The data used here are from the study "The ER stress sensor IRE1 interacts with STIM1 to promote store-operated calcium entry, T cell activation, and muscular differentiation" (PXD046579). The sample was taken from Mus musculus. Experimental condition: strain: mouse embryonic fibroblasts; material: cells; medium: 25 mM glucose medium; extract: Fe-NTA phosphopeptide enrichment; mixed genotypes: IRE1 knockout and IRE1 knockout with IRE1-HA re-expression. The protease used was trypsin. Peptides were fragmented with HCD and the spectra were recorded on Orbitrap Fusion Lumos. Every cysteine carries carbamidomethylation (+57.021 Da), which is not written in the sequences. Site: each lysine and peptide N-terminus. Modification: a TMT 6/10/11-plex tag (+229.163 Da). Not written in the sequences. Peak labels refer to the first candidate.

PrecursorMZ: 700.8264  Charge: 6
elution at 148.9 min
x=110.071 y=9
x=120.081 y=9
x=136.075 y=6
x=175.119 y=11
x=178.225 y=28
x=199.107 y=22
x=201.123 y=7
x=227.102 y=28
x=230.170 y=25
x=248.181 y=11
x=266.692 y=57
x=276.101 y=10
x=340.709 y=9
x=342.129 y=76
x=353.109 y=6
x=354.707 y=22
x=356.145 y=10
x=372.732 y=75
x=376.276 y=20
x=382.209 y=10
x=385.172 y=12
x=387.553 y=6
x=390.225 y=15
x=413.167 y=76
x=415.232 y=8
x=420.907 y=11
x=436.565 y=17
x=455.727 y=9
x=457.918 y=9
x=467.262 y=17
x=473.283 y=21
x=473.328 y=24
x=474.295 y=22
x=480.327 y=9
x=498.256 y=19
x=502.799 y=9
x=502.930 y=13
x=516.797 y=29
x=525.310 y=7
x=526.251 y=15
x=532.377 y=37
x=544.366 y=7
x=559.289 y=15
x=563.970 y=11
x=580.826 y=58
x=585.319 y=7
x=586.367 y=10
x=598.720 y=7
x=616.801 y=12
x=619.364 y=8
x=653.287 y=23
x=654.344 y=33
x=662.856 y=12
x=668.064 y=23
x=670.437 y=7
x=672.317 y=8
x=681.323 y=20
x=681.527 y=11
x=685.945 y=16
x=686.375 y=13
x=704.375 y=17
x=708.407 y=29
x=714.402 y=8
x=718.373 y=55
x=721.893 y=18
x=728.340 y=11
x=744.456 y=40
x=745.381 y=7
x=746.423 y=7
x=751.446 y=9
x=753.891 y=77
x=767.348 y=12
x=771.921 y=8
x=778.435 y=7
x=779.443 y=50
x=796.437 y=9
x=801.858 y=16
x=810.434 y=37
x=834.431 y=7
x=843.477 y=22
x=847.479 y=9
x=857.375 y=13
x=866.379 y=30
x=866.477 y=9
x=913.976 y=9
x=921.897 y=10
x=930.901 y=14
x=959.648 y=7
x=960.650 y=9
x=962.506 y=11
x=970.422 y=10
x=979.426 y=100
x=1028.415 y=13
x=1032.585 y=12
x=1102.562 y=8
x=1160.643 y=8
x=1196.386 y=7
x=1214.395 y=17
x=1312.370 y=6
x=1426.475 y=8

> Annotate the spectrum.
immonium H (110.071), y1 (175.119), int PE-CO (199.107), int PE (227.102), whole tag (230.170), y2^2 (266.692), int QM[Oxidation] (276.101), int PED (342.129), b4^2 (354.707), int PEE (356.145), y4^2 (372.732), int PGVQ (382.209), b5^2 (390.225), int PEDA (413.167), b7^2 (467.262), b2 (474.295), b8^2 (516.797), int PEDAI (526.251), y2 (532.377), y7^2 (559.289), b9^2 (580.826), y8^2 (616.801), b10^2 (654.344), y9-H2O^2 (672.317), y9^2 (681.323), y15^3 (685.945), b4 (708.407), b11^2 (718.373), y4 (744.456), b12-NH3^2 (745.381), a5 (751.446), b12^2 (753.891), y11^2 (767.348), b5 (779.443), y12-H3PO4^2 (801.858), b13^2 (810.434), y13-H3PO4^2 (866.379), y14-H3PO4^2 (930.901), y15-H3PO4^2 (979.426), y15^2 (1028.415), b8 (1032.585), b9 (1160.643)

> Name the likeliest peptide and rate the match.
1. MLPHAPGVQM[Oxidation]QAIPEDAIPEES[Phospho]GDEDEEDPDKR (0.99)

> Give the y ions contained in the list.
y1, y2, y4, y7, y8, y9, y11 and y15.

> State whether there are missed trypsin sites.
1: after K32.

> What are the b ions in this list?
b2, b4, b5, b7, b8, b9, b10, b11, b12 and b13.